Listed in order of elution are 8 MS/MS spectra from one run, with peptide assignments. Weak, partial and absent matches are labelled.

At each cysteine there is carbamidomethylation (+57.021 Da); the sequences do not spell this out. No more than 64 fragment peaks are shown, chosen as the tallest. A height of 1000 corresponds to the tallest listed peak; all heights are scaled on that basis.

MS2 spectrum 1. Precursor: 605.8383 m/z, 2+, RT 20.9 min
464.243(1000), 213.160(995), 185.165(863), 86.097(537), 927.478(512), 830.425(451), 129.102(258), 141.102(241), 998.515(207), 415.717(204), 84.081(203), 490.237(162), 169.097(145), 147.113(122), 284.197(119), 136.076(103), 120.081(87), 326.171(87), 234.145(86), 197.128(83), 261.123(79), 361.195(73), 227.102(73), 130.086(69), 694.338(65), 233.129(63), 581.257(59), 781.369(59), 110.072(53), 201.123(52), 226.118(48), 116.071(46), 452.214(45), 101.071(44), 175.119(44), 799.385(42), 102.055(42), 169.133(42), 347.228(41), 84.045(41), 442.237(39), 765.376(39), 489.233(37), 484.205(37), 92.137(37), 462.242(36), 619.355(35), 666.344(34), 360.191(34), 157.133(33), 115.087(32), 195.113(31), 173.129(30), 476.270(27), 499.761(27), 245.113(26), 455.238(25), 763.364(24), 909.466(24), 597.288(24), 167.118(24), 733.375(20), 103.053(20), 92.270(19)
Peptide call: unknown

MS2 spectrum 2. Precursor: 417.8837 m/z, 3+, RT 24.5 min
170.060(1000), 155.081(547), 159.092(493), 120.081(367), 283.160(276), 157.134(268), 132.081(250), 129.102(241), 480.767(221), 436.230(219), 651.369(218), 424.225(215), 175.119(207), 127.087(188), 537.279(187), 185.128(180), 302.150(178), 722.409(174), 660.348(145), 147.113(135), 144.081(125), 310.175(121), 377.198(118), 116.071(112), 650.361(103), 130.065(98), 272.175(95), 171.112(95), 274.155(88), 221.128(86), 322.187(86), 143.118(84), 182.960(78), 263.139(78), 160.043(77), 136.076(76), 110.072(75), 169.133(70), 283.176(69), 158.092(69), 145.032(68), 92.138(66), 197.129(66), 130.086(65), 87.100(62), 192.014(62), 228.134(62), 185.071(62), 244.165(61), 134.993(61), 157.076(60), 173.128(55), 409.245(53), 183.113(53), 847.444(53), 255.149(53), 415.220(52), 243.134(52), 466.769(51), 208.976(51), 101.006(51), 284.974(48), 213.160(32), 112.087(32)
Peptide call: TLADILYGEEK (prob. 25%)
Matched peaks: {"129.102": "y1-H2O", "147.113": "y1", "136.076": "Y immonium", "197.129": "b2-H2O", "130.086": "y1-NH3", "847.444": "b8"}

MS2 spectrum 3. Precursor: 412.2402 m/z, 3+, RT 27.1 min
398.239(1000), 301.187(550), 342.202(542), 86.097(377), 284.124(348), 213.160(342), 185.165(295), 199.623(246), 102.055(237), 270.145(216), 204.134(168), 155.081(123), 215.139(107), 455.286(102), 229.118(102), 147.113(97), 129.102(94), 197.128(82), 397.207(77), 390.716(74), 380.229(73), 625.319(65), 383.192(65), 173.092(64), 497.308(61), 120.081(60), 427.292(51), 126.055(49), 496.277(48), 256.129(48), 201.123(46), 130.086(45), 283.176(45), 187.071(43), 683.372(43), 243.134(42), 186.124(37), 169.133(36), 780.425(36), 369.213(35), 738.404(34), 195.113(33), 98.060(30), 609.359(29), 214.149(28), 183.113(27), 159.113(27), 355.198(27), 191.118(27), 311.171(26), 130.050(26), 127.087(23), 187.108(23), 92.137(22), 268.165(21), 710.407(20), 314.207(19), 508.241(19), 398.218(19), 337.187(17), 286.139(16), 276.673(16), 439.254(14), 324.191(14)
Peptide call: not identified

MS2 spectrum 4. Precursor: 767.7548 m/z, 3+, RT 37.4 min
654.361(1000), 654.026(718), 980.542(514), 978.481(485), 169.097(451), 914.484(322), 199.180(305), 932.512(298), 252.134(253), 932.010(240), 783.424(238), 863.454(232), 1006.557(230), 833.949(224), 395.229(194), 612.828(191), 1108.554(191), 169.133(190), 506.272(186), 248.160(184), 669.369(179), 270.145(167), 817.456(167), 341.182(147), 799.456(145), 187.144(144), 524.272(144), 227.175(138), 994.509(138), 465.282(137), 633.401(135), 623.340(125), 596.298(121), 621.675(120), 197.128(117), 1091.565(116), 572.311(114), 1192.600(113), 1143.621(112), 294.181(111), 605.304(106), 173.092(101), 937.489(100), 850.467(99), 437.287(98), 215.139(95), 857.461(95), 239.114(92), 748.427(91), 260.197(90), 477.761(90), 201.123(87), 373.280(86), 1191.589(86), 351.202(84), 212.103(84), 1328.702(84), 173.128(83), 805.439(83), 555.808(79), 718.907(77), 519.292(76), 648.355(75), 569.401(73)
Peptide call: unidentified
Some peaks fit a peptide that may have been co-isolated: IITHPNFNGNTLDNDIM(+15.99)LIK, 3+, precursor 767.07. Ions: b2 227.175, y2 260.197, y3 373.280, b4 465.282, y5 633.401, y6 748.427, b8 937.489, b9 994.509, b10 1108.554

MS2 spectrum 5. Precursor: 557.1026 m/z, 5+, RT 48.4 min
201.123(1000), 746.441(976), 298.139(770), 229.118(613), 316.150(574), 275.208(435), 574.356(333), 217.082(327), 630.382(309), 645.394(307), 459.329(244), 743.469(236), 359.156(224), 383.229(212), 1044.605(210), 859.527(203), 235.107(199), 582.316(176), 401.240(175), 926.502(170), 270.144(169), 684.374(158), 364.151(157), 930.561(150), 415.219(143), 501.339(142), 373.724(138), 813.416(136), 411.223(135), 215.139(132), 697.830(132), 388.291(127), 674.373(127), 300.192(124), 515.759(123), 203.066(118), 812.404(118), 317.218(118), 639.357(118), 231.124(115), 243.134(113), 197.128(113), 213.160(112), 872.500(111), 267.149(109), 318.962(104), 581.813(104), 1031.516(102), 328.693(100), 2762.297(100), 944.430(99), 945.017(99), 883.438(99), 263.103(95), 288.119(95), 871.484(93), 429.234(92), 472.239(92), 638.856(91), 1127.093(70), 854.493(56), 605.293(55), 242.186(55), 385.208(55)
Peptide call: not identified
Some peaks fit a peptide that may have been co-isolated: LPKDVMLEIEAIAVK, 3+, precursor 557.00. Ions: y3 317.218, y5 501.339, y6 630.382, b6 684.374, y7 743.469, b8 926.502

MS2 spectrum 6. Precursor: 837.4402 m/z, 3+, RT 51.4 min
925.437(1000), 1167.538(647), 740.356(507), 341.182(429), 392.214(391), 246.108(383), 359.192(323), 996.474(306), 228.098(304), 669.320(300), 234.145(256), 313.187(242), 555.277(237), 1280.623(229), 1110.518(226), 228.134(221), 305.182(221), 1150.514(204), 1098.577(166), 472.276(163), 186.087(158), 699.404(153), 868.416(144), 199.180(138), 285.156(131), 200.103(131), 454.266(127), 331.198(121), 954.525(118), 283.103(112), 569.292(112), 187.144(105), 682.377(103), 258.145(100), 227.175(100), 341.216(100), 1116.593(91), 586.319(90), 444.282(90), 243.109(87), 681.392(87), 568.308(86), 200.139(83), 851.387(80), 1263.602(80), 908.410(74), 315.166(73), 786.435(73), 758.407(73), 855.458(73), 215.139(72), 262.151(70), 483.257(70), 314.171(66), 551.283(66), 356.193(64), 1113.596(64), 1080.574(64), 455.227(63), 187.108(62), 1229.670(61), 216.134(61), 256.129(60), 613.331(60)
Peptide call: not identified

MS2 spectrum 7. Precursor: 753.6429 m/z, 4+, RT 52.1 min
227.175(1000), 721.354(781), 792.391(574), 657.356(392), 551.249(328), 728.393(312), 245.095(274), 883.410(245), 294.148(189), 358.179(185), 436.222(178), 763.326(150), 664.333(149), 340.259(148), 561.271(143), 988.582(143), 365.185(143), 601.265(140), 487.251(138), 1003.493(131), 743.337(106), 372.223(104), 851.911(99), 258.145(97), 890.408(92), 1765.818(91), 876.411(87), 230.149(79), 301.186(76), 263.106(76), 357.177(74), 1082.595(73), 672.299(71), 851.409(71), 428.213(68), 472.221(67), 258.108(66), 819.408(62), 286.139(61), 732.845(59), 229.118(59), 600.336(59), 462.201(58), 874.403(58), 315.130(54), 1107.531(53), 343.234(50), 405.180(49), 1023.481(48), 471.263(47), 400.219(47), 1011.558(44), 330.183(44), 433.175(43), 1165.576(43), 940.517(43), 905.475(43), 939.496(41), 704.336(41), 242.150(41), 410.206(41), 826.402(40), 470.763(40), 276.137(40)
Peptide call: not identified

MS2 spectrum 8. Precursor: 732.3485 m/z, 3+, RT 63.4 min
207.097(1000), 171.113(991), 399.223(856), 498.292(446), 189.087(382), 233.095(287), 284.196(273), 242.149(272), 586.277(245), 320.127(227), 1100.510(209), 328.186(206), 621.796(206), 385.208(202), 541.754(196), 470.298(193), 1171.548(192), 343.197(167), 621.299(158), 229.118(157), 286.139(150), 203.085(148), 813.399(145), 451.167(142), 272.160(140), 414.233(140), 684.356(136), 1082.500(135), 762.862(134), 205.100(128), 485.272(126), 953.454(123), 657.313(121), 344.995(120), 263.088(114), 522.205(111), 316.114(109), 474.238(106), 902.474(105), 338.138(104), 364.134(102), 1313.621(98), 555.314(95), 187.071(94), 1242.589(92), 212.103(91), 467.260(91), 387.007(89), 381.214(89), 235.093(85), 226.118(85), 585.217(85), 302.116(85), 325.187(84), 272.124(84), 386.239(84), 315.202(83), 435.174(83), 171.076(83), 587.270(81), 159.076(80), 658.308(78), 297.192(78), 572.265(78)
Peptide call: unidentified

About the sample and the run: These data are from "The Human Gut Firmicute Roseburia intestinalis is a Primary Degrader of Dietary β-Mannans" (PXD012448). Derived from Roseburia intestinalis L1-82. Mid-exponential cultures; bead-beating lysis, TCA precipitation, SDS-PAGE cut into five slices, in-gel tryptic digestion, C18 ZipTip desalting; nanoLC-MS/MS on Q Exactive; MaxQuant label-free quantification. Recorded for this sample: strain: L1-82; genome: PRJNA30005; medium: YCFA with 0.5% acetylated galactoglucomannan; time: mid-exponential phase. Digestion: trypsin. Data were collected with HCD fragmentation on Q Exactive.